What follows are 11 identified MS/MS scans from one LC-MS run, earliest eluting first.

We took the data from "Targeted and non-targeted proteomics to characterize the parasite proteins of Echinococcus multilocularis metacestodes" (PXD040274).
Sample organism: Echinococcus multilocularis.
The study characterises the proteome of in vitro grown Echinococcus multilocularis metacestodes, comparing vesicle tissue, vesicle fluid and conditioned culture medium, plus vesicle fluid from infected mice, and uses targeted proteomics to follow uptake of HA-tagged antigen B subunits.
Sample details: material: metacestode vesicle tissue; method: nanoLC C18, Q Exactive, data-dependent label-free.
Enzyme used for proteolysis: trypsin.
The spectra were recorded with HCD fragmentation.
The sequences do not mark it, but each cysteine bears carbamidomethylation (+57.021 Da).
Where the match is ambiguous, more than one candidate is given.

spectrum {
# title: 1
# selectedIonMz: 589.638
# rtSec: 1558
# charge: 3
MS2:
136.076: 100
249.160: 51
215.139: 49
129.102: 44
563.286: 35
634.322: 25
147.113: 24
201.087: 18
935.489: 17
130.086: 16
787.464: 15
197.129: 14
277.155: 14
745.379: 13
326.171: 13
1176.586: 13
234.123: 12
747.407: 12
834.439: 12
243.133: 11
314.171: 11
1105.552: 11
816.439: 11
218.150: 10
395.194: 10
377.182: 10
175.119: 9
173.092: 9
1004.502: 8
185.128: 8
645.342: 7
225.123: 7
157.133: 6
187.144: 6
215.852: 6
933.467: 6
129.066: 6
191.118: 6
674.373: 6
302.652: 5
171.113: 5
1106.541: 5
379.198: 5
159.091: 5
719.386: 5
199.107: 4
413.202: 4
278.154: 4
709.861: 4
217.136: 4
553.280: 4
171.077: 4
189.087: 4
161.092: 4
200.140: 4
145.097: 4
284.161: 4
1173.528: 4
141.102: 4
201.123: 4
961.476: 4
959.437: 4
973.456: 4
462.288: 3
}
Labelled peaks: y1 = 147.113, y2 = 218.150, y8 = 933.467, y9 = 1004.502, y10 = 1105.552, y10++ = 553.280, y11 = 1176.586, y12++ = 645.342, y13++ = 709.861, y14++ = 745.379, b2 = 277.155, y1-H2O = 129.102, y1-NH3 = 130.086, y2-H2O = 200.140, y2-NH3 = 201.123, a2 = 249.160, int. LAE = 314.171, imm Y = 136.076
Proposed sequence: YLAEIATASERDEVAK at M+1 (0.99)
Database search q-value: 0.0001 | Measured neutral mass: 1765.892 Da (M+1 peak)

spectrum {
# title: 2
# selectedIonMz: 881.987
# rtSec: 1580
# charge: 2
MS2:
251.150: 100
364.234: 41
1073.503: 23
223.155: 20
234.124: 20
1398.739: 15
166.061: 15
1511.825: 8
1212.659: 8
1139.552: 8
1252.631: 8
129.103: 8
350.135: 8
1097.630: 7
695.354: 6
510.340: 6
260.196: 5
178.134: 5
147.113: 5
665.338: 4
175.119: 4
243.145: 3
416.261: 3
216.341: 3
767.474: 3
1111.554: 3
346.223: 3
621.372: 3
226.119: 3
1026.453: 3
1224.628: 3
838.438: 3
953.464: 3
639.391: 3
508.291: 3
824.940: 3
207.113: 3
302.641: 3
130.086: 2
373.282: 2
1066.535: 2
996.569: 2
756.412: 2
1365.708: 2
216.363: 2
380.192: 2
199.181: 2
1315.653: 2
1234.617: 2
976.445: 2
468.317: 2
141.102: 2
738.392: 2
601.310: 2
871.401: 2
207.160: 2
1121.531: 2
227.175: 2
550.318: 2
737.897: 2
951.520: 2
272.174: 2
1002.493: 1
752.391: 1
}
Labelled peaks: y1 = 147.113, y2 = 260.196, y3 = 373.282, y4 = 510.340, y5 = 639.391, y6 = 767.474, y8 = 996.569, y9 = 1097.630, y10 = 1212.659, y11 = 1398.739, y12 = 1511.825, y12++ = 756.412, y13++ = 824.940, b2 = 251.150, b3 = 364.234, b4 = 550.318, b5 = 665.338, b10 = 1252.631, b11++ = 695.354, y1-H2O = 129.103, y1-NH3 = 130.086, y5-H2O = 621.372, b3-H2O = 346.223, b10-H2O = 1234.617, a2 = 223.155, int. IL-CO = 199.181, int. IL = 227.175, int. EHI = 380.192, int. KEHI = 508.291
Proposed sequence: LHIWDTTQKEHILK at M+1 (0.99)
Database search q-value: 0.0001 | Measured neutral mass: 1761.959 Da (M+1 peak)

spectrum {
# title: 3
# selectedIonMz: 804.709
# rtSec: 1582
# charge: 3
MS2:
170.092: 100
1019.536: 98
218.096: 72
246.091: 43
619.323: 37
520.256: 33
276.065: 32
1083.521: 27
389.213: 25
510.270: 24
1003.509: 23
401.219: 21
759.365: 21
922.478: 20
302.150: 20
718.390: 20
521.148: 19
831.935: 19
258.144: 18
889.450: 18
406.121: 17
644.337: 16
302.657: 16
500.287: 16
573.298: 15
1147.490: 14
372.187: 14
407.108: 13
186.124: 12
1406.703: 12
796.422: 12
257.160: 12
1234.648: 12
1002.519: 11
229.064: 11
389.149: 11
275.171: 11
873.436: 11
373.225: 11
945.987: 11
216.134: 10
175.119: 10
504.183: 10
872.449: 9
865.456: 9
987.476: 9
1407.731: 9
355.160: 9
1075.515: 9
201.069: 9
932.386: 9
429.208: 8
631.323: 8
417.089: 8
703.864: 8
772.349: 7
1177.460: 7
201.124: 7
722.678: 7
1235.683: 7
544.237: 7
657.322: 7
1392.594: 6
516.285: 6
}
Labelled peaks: y2 = 275.171, y3 = 389.213, y4 = 520.256, y5 = 619.323, y6 = 718.390, y7 = 865.456, y8 = 922.478, y9 = 1019.536, y9++ = 510.270, y11 = 1234.648, y13 = 1406.703, y13++ = 703.864, y15++ = 796.422, y16++ = 831.935, y17++ = 889.450, y18++ = 945.987, y19++ = 1003.509, y20++ = 1083.521, y20+++ = 722.678, b2 = 246.091, b3 = 406.121, b4 = 521.148, b11 = 1177.460, b13 = 1392.594, y2-H2O = 257.160, y2-NH3 = 258.144, y3-NH3 = 372.187, y9-NH3 = 1002.519, b2-NH3 = 229.064, a2 = 218.096, int. GK = 186.124, int. SK = 216.134, int. CD = 276.065, int. PGF = 302.150, int. CDI = 389.149, int. PGFV = 401.219, int. MCD = 407.108, int. PGFVV = 500.287, int. PGFVVM = 631.323
Proposed sequence: NMCDIDAGKGDSKPGFVVMNQK at M+1 (0.99)
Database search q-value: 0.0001 | Measured neutral mass: 2411.105 Da (M+1 peak)

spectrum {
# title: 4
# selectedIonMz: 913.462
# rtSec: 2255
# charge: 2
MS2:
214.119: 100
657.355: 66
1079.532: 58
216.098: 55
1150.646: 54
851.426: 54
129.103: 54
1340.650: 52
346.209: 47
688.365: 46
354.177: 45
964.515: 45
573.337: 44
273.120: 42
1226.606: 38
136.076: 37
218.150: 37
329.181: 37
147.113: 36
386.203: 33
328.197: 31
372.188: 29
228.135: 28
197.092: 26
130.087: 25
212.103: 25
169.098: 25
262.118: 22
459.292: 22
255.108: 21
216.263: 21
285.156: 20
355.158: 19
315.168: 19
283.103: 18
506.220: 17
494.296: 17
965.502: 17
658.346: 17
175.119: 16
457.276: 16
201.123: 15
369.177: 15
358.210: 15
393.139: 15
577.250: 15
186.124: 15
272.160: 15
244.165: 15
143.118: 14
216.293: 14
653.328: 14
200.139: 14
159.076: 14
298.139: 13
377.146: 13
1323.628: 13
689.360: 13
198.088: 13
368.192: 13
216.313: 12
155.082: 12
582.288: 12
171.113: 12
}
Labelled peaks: y1 = 147.113, y2 = 218.150, y3 = 346.209, y4 = 459.292, y5 = 573.337, y6 = 688.365, y7 = 851.426, y8 = 964.515, y9 = 1079.532, y10 = 1226.606, y11 = 1340.650, b2 = 214.119, b3 = 315.168, b4 = 372.188, y1-H2O = 129.103, y1-NH3 = 130.087, y2-H2O = 200.139, y2-NH3 = 201.123, y3-H2O = 328.197, y3-NH3 = 329.181, y11-NH3 = 1323.628, b2-NH3 = 197.092, b3-NH3 = 298.139, b4-H2O = 354.177, b4-NH3 = 355.158, b6-NH3 = 582.288, a2 = 186.124, int. GI-CO = 143.118, int. TG = 159.076, int. GI = 171.113, int. NT-H2O = 198.088, int. NT = 216.098, int. IN = 228.135, int. NTG-H2O = 255.108, int. NF = 262.118, int. TGI = 272.160, int. NTG = 273.120, int. GIN = 285.156, int. NFD = 377.146, int. NTGI = 386.203, int. YDN = 393.139, imm Y = 136.076
Proposed sequence: VNTGINFDLYDNIQAK at M+1 (0.99)
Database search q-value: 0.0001 | Measured neutral mass: 1824.909 Da (M+1 peak)

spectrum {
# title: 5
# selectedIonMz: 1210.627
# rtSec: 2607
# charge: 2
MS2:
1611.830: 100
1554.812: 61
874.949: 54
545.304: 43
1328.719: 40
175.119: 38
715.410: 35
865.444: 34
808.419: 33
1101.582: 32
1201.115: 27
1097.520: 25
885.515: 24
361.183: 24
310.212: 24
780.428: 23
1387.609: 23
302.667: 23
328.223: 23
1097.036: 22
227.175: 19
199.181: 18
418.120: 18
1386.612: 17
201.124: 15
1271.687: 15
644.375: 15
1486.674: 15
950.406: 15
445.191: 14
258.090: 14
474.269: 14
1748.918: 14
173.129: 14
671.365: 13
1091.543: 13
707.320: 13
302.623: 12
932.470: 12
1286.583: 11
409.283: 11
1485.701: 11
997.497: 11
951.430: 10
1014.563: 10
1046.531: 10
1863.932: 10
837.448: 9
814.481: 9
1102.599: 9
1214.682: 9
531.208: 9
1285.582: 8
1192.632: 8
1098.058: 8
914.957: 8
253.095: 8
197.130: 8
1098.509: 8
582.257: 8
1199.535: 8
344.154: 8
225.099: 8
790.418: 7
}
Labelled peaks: y1 = 175.119, y3 = 361.183, y4 = 474.269, y5 = 545.304, y6 = 644.375, y7 = 715.410, y8 = 814.481, y9 = 885.515, y10 = 1014.563, y11 = 1101.582, y12 = 1214.682, y13 = 1271.687, y14 = 1328.719, y16 = 1554.812, y17 = 1611.830, y18 = 1748.918, y18++ = 874.949, y19 = 1863.932, y19++ = 932.470, y21++ = 1046.531, y22++ = 1097.036, b2 = 227.175, b3 = 328.223, b6 = 671.365, b7 = 808.419, b8 = 865.444, b10 = 1091.543, y3-NH3 = 344.154, b3-H2O = 310.212, b4-H2O = 409.283, b7-H2O = 790.418, a2 = 199.181, a7 = 780.428, a8 = 837.448, precursor-H2O++ = 1201.115, int. TV-CO = 173.129, int. TV = 201.124, int. DH-CO = 225.099, int. DH = 253.095, int. TVED = 445.191
Proposed sequence: LITVEDHGPEGGLSEAVAVALGER at M+1 (0.99)
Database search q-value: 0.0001 | Measured neutral mass: 2419.239 Da (M+1 peak)

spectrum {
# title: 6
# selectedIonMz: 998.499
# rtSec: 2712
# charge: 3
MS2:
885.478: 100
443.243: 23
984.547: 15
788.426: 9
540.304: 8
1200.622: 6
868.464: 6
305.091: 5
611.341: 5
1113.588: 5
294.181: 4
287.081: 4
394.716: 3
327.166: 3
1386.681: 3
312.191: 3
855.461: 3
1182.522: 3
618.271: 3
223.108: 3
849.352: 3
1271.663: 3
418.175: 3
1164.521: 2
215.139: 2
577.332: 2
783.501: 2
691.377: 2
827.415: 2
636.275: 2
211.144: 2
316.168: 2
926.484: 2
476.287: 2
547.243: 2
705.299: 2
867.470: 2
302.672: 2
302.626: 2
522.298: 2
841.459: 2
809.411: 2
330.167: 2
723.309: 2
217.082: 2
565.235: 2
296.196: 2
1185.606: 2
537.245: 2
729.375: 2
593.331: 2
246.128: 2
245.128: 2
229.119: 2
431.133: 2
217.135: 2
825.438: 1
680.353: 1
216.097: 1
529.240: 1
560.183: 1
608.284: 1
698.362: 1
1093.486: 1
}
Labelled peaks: y4 = 476.287, y5 = 577.332, y6 = 691.377, y7 = 788.426, y7++ = 394.716, y8 = 885.478, y8++ = 443.243, y9 = 984.547, y10 = 1113.588, y11 = 1200.622, y12 = 1271.663, y13 = 1386.681, b3 = 305.091, b4 = 418.175, b6 = 636.275, b7 = 723.309, b12 = 1182.522, y8-H2O = 867.470, b3-H2O = 287.081, b6-H2O = 618.271, b7-H2O = 705.299, b9-H2O = 849.352, b12-H2O = 1164.521, a6 = 608.284, int. PL = 211.144, int. LT = 215.139, int. NT = 216.097, int. SE = 217.082, int. PF-CO = 217.135, int. LD = 229.119, int. PF = 245.128, int. VPP = 294.181, int. PLT = 312.191, int. TLD = 330.167, int. PLTLD = 540.304, int. PLTLDA = 611.341
Proposed sequence: GSCIFASGSPFAPLTLDASEVPPNTSLTR at M+1 (0.99)
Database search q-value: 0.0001 | Measured neutral mass: 2992.475 Da (M+1 peak)

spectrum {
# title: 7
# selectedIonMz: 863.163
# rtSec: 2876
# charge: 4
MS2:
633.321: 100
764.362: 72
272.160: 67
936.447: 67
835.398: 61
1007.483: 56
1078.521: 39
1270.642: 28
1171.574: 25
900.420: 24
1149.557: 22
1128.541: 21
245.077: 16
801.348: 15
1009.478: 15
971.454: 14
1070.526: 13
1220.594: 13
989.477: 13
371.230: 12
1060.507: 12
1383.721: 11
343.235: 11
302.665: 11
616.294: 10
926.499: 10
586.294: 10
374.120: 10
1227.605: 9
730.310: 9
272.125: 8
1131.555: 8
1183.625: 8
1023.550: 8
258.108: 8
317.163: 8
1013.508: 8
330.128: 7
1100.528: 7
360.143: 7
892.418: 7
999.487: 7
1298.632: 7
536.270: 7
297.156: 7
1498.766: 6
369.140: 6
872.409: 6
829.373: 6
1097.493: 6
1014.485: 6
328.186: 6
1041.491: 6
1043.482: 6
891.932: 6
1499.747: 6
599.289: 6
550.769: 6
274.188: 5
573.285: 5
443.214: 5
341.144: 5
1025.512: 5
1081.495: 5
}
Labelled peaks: y2 = 274.188, y4 = 536.270, y5 = 633.321, y5++ = 317.163, y6 = 764.362, y7 = 835.398, y8 = 936.447, y9 = 1007.483, y10 = 1078.521, y11 = 1149.557, y12 = 1220.594, b3 = 272.160, b4 = 371.230, b6 = 573.285, b10 = 1100.528, b10++ = 550.769, b11 = 1171.574, b11++ = 586.294, b12 = 1270.642, b13 = 1383.721, b14 = 1498.766, b19++ = 1014.485, y5-NH3 = 616.294, y9-H2O = 989.477, y10-H2O = 1060.507, y11-H2O = 1131.555, b20-NH3++ = 1041.491, a4 = 343.235, int. DE = 245.077, int. EGA = 258.108, int. AEA = 272.125, int. VID = 328.186, int. DVD = 330.128, int. MPM = 360.143, int. DEE = 374.120, int. IDVD = 443.214
Proposed sequence: SLAVSDVYHQAVIDVDEEGAEAAAATAMPMMVR at M+2 (0.99)
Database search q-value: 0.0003 | Measured neutral mass: 3448.623 Da (M+2 peak)

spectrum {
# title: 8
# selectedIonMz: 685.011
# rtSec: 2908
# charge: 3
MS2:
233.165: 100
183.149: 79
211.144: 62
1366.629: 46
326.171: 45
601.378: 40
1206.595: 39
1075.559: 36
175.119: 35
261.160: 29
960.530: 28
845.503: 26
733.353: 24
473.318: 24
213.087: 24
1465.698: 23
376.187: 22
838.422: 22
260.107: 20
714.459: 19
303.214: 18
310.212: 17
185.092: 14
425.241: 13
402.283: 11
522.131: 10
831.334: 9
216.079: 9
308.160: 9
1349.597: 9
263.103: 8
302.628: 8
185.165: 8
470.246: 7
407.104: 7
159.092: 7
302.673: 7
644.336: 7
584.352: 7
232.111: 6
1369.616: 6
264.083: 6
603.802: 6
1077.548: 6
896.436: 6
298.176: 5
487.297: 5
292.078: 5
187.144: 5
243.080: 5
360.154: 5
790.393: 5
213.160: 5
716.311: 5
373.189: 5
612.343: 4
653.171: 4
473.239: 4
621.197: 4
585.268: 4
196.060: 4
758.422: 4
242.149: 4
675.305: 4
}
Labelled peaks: y1 = 175.119, y2 = 303.214, y3 = 402.283, y4 = 473.318, y5 = 601.378, y6 = 714.459, y7 = 845.503, y8 = 960.530, y9 = 1075.559, y10 = 1206.595, y10++ = 603.802, y11 = 1366.629, y12 = 1465.698, y12++ = 733.353, y14++ = 838.422, b2 = 261.160, b3 = 376.187, b4 = 473.239, y5-NH3 = 584.352, y11-NH3 = 1349.597, y11-NH3++ = 675.305, a2 = 233.165, int. PI-CO = 183.149, int. DP-CO = 185.092, int. IV-CO = 185.165, int. PI = 211.144, int. DP = 213.087, int. IV = 213.160, int. VC-CO = 232.111, int. IQ = 242.149, int. VC = 260.107, int. FD = 263.103, int. CM-CO = 264.083, int. CM = 292.078, int. PIV = 310.212, int. DPI = 326.171, int. FDP = 360.154, int. IVC = 373.189, int. CMD = 407.104, int. DPIV = 425.241, int. PIVC = 470.246, int. CMDD = 522.131, int. PIVCMD = 716.311
Proposed sequence: LFDPIVCMDDMIQAVKR at M+2 (0.99)
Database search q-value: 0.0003 | Measured neutral mass: 2052.011 Da (M+2 peak)

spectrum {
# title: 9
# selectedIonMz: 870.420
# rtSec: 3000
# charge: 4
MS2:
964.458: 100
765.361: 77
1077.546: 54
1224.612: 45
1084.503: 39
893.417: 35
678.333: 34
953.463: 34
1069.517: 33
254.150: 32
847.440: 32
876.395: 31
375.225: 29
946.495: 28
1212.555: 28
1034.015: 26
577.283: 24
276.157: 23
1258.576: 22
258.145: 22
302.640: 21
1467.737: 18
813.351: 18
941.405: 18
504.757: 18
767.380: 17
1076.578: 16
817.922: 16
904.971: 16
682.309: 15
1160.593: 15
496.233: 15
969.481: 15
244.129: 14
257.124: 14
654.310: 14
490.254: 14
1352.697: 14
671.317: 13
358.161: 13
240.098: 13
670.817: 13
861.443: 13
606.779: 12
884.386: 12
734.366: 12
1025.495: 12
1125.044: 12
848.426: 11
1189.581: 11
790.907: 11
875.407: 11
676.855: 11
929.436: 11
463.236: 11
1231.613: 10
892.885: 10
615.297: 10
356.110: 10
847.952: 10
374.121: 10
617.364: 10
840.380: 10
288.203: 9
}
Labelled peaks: y2 = 276.157, y3 = 375.225, y4 = 490.254, y5 = 577.283, y6 = 678.333, y7 = 765.361, y8 = 893.417, y9 = 964.458, y10 = 1077.546, y11 = 1224.612, y12 = 1352.697, y12++ = 676.855, y13 = 1467.737, y13++ = 734.366, y14++ = 790.907, y15++ = 847.440, y16++ = 904.971, y17++ = 969.481, y18++ = 1034.015, y19++ = 1069.517, b7 = 767.380, b8 = 953.463, b9 = 1084.503, b10 = 1212.555, b10++ = 606.779, b11++ = 670.817, b15++ = 892.885, y2-H2O = 258.145, y8-H2O = 875.407, y8-NH3 = 876.395, y18-NH3++ = 1025.495, y20-NH3++ = 1125.044, b3-H2O = 254.150, b15-NH3++ = 884.386, int. DK = 244.129, int. QQ = 257.124, int. EED-H2O = 356.110, int. EDL = 358.161, int. EED = 374.121, int. PFHN = 496.233, int. PFHNW = 682.309, int. PFHNWM = 813.351, b11++ isotope = 671.317
Proposed sequence: LSAPFHNWMQQAEEDLLDKFIAQSTSDVEK at M+1 (0.99)
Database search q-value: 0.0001 | Measured neutral mass: 3477.651 Da (M+1 peak)

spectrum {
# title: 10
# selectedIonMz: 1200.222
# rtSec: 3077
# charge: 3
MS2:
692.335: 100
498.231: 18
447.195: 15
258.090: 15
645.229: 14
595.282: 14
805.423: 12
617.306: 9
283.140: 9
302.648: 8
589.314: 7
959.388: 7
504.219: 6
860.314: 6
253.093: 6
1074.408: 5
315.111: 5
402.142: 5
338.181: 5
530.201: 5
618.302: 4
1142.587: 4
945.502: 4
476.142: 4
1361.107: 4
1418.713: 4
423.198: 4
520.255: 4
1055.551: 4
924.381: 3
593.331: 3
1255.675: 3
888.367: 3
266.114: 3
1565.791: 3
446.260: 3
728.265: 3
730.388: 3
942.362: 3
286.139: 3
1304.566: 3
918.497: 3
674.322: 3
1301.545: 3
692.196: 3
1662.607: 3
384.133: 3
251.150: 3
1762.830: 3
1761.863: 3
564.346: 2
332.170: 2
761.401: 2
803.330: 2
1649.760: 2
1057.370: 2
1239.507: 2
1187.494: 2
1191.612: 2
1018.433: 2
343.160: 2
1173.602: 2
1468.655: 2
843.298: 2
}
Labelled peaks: y5 = 498.231, y6 = 595.282, y7 = 692.335, y8 = 805.423, y9 = 918.497, y10 = 1055.551, y11 = 1142.587, y12 = 1255.675, y14 = 1565.791, b3 = 283.140, y4-H2O = 343.160, y7-H2O = 674.322, b3-NH3 = 266.114, int. HI = 251.150, int. HD = 253.093, int. PC = 258.090, int. DGI = 286.139, int. PCG = 315.111, int. PPH = 332.170, int. LSH = 338.181, int. PCGS = 402.142, int. HDGI = 423.198, int. PPHD = 447.195, int. NMDD = 476.142, int. PPHDG = 504.219, int. PCGSQ = 530.201, int. PPHDGI = 617.306, int. PCGSQD = 645.229
Proposed sequence: NAPCGSQDTNVDLNMDDIAFYLSHILPPHDGIG at M+2 (0.85)
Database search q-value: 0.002 | Measured neutral mass: 3597.644 Da (M+2 peak)

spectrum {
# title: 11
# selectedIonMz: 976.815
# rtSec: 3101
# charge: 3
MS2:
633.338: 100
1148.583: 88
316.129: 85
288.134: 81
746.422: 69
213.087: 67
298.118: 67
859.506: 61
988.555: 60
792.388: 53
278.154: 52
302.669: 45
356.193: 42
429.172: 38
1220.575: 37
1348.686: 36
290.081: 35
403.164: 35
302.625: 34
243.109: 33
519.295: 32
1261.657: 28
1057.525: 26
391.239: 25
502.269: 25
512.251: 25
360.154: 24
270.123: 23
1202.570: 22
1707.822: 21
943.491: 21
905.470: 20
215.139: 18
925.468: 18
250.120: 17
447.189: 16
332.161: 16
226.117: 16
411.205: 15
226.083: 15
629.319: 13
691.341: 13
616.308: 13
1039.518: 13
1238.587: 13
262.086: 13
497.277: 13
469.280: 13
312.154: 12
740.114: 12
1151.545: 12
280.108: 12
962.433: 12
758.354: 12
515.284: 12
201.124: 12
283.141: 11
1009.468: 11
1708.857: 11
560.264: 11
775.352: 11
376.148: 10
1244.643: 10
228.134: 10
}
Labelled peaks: y2 = 278.154, y3 = 391.239, y4 = 519.295, y5 = 633.338, y6 = 746.422, y7 = 859.506, y8 = 988.555, y9 = 1148.583, y10 = 1261.657, y11 = 1348.686, y14 = 1707.822, b2 = 316.129, b8 = 943.491, b9 = 1057.525, b10 = 1220.575, y4-NH3 = 502.269, y5-NH3 = 616.308, y10-NH3 = 1244.643, b2-H2O = 298.118, b3-H2O = 411.205, b4-H2O = 512.251, b8-H2O = 925.468, b9-H2O = 1039.518, b10-H2O = 1202.570, a2 = 288.134, int. SL = 201.124, int. PD = 213.087, int. LT = 215.139, int. IN = 228.134, int. NQ = 243.109, int. CE-CO = 262.086, int. CE = 290.081, int. LNQ = 356.193, int. PDF = 360.154, int. YPD = 376.148, int. LCE = 403.164, int. PDFS = 447.189, int. LLNQ = 469.280
Proposed sequence: EWLTGDKINYPDFSLCELLNQLMK at M+1 (0.99)
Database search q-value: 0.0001 | Measured neutral mass: 2927.423 Da (M+1 peak)